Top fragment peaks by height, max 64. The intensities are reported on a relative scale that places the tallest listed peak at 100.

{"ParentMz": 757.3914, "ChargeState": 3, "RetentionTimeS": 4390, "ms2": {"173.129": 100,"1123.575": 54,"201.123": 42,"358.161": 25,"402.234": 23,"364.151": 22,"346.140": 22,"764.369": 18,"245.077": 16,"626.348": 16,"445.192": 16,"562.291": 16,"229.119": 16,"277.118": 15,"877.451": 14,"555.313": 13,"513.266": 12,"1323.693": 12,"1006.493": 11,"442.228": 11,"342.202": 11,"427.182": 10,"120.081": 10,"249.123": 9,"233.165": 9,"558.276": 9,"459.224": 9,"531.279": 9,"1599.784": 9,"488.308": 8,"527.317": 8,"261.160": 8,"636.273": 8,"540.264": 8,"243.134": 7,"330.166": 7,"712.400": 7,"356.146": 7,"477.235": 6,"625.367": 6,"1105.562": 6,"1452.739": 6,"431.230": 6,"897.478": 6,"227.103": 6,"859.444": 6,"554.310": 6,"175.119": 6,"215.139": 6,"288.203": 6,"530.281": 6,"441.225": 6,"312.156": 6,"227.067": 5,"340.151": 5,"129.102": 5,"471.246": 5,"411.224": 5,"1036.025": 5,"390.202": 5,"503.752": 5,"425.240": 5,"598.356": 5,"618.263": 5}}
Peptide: SLEDLIFESLPENASHKLEV, secure
PTMs: none | Formula: C101H160N24O35 | Mass error: +2.0 ppm | Share of listed intensity explained: 70% | Bonds covered: 11 of 19 | Protein: Arginyl-tRNA--protein transferase 1 (ATE1, O95260) | Location: 253-272 | Observed mass: 2269.152 Da
Interpreted peaks: 120.08 Imm-F | 173.13 a2 | 201.12 b2 | 215.14 int(LE-CO) | 227.07 int(ED-H2O) | 227.10 int(PE) | 229.12 y2-H2O | 233.17 int(IF-CO) | 243.13 int(LE) | 245.08 int(ED) | 249.12 int(FE-CO) | 261.16 int(IF) | 277.12 int(FE) | 312.16 b3-H2O | 330.17 b3 | 340.15 int(LED-H2O) | 342.20 y3-H2O | 346.14 int(FES-H2O) | 358.16 int(LED) | 364.15 int(FES) | 390.20 int(IFE) | 427.18 b4-H2O | 445.19 b4 | 471.25 int(LEDL) | 477.24 int(IFES) | 488.31 y4 | 530.28 a5 | 540.26 b5-H2O | 558.28 b5 | 562.29 y10++ | 625.37 y5 | 636.27 int(PENASH) | 712.40 y6 | 897.48 y8 | 1105.56 y10-H2O | 1123.58 y10 | 1323.69 y12 | 1452.74 y13

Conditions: Organism of origin: Homo sapiens. Sample details: clinical group: histologically normal; time: adult; material: CD4+ T cells; extract: basic reversed-phase peptide fractionation; method: basic reversed-phase fractionation, LTQ Orbitrap Elite; fraction: 12. Fragmentation type: HCD.